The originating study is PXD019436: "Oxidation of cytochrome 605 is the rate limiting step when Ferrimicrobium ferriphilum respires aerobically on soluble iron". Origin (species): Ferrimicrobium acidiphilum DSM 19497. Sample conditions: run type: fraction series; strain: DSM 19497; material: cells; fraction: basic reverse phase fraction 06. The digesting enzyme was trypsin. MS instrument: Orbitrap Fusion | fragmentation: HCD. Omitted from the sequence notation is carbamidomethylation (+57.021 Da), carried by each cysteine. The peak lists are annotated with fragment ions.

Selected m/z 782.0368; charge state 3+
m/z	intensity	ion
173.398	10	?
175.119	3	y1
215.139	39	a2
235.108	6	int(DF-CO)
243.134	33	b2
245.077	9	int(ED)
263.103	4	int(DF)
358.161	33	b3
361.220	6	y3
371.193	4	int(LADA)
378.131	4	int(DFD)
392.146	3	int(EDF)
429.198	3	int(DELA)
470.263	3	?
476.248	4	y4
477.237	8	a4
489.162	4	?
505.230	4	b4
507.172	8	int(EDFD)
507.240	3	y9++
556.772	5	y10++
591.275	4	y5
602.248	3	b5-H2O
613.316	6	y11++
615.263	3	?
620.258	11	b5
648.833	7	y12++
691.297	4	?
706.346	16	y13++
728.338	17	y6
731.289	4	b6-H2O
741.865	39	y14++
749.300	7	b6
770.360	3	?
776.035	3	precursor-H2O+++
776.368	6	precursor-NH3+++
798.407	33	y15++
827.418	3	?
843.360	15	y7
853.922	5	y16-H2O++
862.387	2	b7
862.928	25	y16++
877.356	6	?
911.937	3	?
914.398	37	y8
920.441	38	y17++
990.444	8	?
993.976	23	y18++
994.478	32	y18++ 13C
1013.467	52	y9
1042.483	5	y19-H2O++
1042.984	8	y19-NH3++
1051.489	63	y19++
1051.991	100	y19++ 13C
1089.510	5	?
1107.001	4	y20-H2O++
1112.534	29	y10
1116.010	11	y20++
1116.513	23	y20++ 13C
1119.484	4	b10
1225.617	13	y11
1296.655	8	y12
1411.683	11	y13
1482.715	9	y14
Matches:
#1 LEDFDELADALVVADHDDSVR, probability 0.99
Modified residues: none
Molecular formula: C100H154N26O39
Theoretical neutral mass: 2343.0866 Da
Mass error: +0.8 ppm
Bonds covered: 19 of 20
Protein match: 1,4-dihydroxy-2-naphthoyl-CoA synthase (menB2, A0A0D8FPT0)
Position in protein: 28-48
Precursor neutral mass: 2343.089 Da
Residues the ladder does not order: S19-V20